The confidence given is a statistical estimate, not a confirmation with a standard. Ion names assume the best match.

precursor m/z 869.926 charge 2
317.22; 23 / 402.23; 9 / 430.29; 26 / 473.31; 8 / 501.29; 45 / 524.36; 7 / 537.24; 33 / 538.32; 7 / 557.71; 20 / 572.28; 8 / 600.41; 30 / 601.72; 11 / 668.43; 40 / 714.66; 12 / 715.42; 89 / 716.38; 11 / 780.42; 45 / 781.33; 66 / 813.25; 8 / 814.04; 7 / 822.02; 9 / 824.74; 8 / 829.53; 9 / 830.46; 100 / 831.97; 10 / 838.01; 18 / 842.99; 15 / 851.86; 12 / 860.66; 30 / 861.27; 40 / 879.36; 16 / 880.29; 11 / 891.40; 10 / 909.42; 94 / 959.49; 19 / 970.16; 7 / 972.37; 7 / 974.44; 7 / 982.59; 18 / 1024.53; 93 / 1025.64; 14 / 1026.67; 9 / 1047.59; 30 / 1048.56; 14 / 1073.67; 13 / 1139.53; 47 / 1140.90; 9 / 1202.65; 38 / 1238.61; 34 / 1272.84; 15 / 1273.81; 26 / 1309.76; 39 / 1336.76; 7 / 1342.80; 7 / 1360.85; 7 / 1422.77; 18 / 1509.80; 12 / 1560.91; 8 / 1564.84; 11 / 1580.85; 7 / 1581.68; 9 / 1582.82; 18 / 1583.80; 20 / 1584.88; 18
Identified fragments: y5 (537.24) | y7 +NE (780.42) | y8 +E (909.42) | y9 +D (1024.53) | y10 +D (1139.53) | y11 +V (1238.61) | y12 +A (1309.76) | y13 +L (1422.77) | b1 +[+229.1629]-S (317.22) | b2 +L (430.29) | b3 +A (501.29) | b4 +V (600.41) | b5 +D (715.42) | b6 +D (830.46) | b7 +E (959.49) | b8 +N (1073.67) | b9 +E (1202.65) | b11 +AS (1360.85) | b13 +FG (1564.84) | y8-H2O (891.40) | b11-H2O (1342.80) | a2 (402.23) | a3 (473.31) | p-H2O 2+ (861.27) | y5 M+1 (538.32) | b5 M+1 (716.38) | y9 M+1 (1025.64)
Assignment: [+229.1629]-SLAVDDENEASFGR
Confidence: 99%
Modifications: a TMT 6/10/11-plex tag on the N-terminus; Calculated monoisotopic mass: 1737.8372 Da; Matched intensity: 62%; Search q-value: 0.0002; Taxon: Paratrimastix pyriformis; Measured neutral mass: 1737.837 Da; Order taken from the database: A10-S11, F12-G13

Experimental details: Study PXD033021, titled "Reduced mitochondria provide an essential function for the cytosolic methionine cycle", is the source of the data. Sample: Paratrimastix pyriformis. Sample details: material: cells; tmt channels: differential centrifugation subcellular fractions (LOPIT). The digesting enzyme was trypsin. Peptides were fragmented with CID and the spectra were recorded on Orbitrap Fusion. Low-resolution MS/MS; allow 0.5 m/z on fragment masses.